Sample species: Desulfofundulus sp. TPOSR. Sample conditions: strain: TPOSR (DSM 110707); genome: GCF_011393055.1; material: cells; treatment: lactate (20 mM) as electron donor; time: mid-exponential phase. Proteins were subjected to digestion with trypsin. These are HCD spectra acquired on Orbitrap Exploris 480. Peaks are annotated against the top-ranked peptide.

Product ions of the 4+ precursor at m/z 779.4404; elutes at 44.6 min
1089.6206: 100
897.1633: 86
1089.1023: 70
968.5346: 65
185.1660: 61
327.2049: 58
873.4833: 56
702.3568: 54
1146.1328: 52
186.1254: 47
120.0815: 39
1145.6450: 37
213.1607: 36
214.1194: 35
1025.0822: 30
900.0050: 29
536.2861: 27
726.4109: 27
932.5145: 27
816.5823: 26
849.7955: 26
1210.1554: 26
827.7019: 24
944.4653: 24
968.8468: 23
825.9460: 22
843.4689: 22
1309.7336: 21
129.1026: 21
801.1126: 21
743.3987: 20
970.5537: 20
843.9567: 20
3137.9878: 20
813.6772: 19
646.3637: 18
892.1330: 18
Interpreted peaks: 843.4689 y_15++ | 900.0050 y_16++ | 968.5346 y_17++ | 1025.0822 y_18++ | 1089.1023 y_20++ | 726.4109 y_20+++ | 1145.6450 y_21++ | 849.7955 y_23+++ | 1309.7336 y_24++ | 873.4833 y_24+++ | 897.1633 y_25+++ | 213.1607 b_2 | 327.2049 b_3 | 185.1660 a_2 | 186.1254 internal VN-CO | 214.1194 internal VN
Candidates:
#1 LVNVAAEQLGALHILVNNAGITRDNLVMR (high, 90%)
PTMs: none
Calculated monoisotopic mass: 3113.7132 Da
Precursor error: +6.2 ppm
Backbone bonds with an ion: 11 of 28
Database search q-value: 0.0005
Protein: 3-oxoacyl-[acyl-carrier-protein] reductase (SAMN02745219_01234, A0A1M6EL22)
Protein positions: 73-101